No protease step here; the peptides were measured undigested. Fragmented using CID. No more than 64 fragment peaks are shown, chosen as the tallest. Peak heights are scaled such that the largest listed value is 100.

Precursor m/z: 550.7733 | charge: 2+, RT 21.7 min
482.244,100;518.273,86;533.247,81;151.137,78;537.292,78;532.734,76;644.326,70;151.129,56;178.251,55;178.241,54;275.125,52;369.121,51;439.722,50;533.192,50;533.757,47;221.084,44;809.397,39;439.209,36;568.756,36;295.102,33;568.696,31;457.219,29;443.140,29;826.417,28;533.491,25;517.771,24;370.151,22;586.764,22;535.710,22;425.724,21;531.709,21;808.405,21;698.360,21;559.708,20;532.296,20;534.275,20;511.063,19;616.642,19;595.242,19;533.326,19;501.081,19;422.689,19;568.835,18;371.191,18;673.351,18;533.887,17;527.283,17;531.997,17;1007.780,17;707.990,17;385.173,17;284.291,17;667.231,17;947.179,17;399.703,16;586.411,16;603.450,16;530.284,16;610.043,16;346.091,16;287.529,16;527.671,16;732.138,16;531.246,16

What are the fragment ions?
457.219 y4+, 698.360 y6+, 826.417 y7+, 482.244 y8++, 275.125 b2+, 531.246 b4+, 644.326 b5+, 371.191 b6++, 439.722 b7++, 439.209 y4-H2O+, 809.397 y7-NH3+, 385.173 b3-H2O+

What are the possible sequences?
HHQQLPHGF - 99%

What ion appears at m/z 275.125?
m/z 275.125 = b2+; the first 2 residues (HH), charge 1+.